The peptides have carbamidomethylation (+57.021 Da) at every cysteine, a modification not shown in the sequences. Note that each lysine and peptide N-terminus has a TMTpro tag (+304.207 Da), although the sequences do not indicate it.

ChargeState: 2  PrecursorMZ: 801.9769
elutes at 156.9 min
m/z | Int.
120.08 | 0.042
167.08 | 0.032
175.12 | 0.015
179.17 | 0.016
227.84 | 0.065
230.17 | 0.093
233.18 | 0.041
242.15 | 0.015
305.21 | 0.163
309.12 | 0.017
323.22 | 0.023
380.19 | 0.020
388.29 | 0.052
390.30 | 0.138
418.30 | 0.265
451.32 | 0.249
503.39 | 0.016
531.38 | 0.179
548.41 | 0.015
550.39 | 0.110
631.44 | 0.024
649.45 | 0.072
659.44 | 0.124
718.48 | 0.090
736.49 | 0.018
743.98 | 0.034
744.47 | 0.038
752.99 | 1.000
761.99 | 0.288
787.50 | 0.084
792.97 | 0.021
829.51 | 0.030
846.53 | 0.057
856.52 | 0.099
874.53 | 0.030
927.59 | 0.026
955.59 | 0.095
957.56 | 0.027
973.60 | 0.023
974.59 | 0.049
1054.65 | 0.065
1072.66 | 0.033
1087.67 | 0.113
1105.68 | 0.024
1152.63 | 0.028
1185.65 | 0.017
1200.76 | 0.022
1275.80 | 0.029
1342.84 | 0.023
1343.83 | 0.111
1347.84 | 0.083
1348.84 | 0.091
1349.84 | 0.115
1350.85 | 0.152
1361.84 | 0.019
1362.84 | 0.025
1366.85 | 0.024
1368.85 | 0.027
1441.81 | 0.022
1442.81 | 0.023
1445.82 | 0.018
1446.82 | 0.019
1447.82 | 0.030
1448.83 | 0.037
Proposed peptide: ILQQS[Phospho]VVK
Est. probability: 99%
Calculated mass: 1601.9403 Da
Share of listed intensity explained: 62%
Bonds covered: 7 of 7
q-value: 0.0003
Taxon: Homo sapiens
Peak assignments: 451.32 (y1+) | 550.39 (y2+) | 649.45 (y3+) | 1185.65 (y7+) | 418.30 (b1+) | 531.38 (b2+) | 659.44 (b3+) | 787.50 (b4+) | 1152.63 (b7+) | 718.48 (y4-H3PO4+) | 846.53 (y5-H3PO4+) | 974.59 (y6-H3PO4+) | 1087.67 (y7-H3PO4+) | 856.52 (b5-H3PO4+) | 955.59 (b6-H3PO4+) | 1054.65 (b7-H3PO4+) | 390.30 (a1+) | 503.39 (a2+) | 631.44 (a3+) | 752.99 (parent-H3PO4++) | 792.97 (parent-H2O++) | 242.15 (LQ internal) | 305.21 (whole tag)

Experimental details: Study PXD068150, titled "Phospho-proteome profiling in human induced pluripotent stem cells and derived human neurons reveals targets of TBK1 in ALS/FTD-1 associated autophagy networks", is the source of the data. This one is from Homo sapiens. Conditions of this sample: method: TMTpro 18-plex, Orbitrap HCD MS2. The digestion used trypsin. MS/MS fragmentation: HCD.